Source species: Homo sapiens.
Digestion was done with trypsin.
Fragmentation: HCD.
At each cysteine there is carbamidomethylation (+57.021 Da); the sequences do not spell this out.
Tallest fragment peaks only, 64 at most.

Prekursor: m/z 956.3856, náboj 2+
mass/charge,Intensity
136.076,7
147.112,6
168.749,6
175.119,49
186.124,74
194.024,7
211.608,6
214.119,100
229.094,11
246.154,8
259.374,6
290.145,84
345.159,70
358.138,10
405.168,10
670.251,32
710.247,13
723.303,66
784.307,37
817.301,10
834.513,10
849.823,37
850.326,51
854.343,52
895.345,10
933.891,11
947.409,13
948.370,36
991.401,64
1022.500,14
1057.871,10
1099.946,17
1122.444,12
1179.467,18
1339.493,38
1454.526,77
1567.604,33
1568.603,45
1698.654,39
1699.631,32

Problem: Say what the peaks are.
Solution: 214.119 [b2] | 290.145 [y2] | 1454.526 [y12] | 186.124 [a2] | 345.159 [b3] | 723.303 [y6] | 991.401 [y8] | 854.343 [y7] | 850.326 [y14²⁺ isotope] | 175.119 [y1] | 1568.603 [y13 isotope] | 1698.654 [y14] | 1339.493 [y11] | 849.823 [y14²⁺] | 784.307 [y13²⁺] | 1567.604 [y13] | 670.251 [y11²⁺] | 1179.467 [y10] | 1122.444 [y9] | 405.168 [y3]

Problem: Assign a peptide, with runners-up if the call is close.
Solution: NVMLDCGMHMGFNDDR
Confidence: 99%

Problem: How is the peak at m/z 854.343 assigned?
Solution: It is y7 at m/z 854.343: the last 7 residues (MGFNDDR), charge 1+.